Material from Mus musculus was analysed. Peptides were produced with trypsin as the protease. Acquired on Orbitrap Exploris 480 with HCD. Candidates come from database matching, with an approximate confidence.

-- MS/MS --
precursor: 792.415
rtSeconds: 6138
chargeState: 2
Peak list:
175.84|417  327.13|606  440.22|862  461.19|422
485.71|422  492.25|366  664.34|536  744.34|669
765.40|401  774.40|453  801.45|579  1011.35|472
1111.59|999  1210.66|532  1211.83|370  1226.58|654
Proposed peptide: GTSGAVFYGVFTLHK - tentative
Precursor neutral mass: 1582.815 Da
Fragment matches: {"801.45": "y7", "1111.59": "y9 +FY", "1210.66": "y10 +V"}